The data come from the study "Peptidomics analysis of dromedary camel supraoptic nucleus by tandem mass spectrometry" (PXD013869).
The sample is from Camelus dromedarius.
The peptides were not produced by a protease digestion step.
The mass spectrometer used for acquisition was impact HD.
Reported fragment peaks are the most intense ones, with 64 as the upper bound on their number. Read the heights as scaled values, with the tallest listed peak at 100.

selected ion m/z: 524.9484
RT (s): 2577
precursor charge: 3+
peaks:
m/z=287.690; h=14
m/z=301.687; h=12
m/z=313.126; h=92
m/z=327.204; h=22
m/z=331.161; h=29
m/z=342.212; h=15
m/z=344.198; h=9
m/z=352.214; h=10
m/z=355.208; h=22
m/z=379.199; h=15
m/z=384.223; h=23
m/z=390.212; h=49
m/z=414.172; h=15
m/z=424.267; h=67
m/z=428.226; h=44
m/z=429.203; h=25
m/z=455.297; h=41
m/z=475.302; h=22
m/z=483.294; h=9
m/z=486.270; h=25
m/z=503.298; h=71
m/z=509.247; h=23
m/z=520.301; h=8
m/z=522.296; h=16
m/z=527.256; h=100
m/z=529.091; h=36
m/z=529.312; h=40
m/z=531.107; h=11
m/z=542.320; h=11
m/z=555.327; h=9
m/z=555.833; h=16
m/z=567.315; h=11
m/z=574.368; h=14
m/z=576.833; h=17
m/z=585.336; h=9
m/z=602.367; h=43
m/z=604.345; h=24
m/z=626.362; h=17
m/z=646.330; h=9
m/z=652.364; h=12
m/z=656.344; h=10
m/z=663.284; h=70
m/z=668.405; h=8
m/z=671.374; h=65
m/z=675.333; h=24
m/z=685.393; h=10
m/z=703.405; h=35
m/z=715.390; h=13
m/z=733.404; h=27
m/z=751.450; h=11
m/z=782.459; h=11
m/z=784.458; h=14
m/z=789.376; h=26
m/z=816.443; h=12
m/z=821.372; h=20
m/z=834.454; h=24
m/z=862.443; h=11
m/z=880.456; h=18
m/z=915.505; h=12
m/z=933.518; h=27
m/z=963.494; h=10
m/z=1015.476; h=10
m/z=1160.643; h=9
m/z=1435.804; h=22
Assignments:
- 671.374: b6
- 455.297: b4
- 789.376: y7
- 675.333: y6
- 384.223: b7-NH3++
- 342.212: b3
- 784.458: b7
Call: NKVISELNGKNIED
Assignment confidence: probable
Modified residues: none; Theoretical neutral mass: 1571.8155 Da; Precursor error: +5.0 ppm; Order taken from the database: N1-V3, S5-E6, G9-D14